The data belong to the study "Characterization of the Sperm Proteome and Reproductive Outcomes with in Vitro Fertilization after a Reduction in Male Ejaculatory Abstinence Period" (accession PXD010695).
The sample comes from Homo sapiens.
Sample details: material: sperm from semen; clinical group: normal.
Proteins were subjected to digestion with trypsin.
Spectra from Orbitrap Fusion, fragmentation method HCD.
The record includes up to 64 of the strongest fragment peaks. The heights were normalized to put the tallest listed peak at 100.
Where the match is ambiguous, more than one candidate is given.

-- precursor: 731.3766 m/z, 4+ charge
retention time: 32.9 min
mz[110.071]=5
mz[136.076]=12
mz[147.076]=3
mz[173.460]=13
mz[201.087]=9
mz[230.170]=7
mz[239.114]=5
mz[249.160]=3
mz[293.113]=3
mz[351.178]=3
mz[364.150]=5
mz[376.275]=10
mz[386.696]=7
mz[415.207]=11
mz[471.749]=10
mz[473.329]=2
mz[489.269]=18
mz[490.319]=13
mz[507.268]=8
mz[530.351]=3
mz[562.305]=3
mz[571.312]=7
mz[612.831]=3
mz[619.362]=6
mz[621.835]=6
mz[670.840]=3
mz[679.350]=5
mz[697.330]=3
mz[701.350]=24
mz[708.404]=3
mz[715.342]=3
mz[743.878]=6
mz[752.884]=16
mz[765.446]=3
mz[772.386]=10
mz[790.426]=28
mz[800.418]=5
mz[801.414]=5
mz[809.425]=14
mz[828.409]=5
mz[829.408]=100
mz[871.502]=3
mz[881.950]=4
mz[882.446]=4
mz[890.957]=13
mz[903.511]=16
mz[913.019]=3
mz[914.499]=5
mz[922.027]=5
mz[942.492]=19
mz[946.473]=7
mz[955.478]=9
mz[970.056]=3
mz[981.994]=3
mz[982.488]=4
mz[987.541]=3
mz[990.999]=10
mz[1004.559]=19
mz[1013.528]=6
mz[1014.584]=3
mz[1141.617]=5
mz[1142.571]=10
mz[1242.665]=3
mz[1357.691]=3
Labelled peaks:
m/z 376.275: y1+
m/z 490.319: y2+
m/z 619.362: y3+
m/z 790.426: y5+
m/z 903.511: y6+
m/z 1004.559: y7+
m/z 1141.617: y8+
m/z 571.312: y8++
m/z 1242.665: y9+
m/z 621.835: y9++
m/z 1357.691: y10+
m/z 679.350: y10++
m/z 752.884: y11++
m/z 809.425: y12++
m/z 890.957: y13++
m/z 955.478: y14++
m/z 990.999: y15++
m/z 489.269: b3+
m/z 701.350: b5+
m/z 772.386: b6+
m/z 829.408: b7+
m/z 942.492: b8+
m/z 1013.528: b9+
m/z 1142.571: b10+
m/z 562.305: y8-H2O++
m/z 612.831: y9-H2O++
m/z 670.840: y10-NH3++
m/z 743.878: y11-H2O++
m/z 800.418: y12-H2O++
m/z 881.950: y13-H2O++
m/z 882.446: y13-NH3++
m/z 946.473: y14-H2O++
m/z 981.994: y15-H2O++
m/z 982.488: y15-NH3++
m/z 801.414: a7+
m/z 914.499: a8+
m/z 201.087: int AE
m/z 239.114: int TH
m/z 293.113: int EY
m/z 364.150: int AEY
m/z 110.071: imm(H)
m/z 136.076: imm(Y)
m/z 230.170: cleaved tag
Proposed peptides:
1. (+229.16)-MGAPDAGLAEYLFDTHTLGNENK(+229.16) [very high, 99%]
Mods: a TMT 6/10/11-plex tag on the N-terminus and a TMT 6/10/11-plex tag on K23 | Theoretical neutral mass: 2921.4635 Da | Mass error: +4.7 ppm | Matched intensity: 82% | Bonds covered: 18 of 22 | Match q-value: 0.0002 | Measured neutral mass: 2921.477 Da | Stretches of unproven order: M1-A3, P4-D5, G19-N20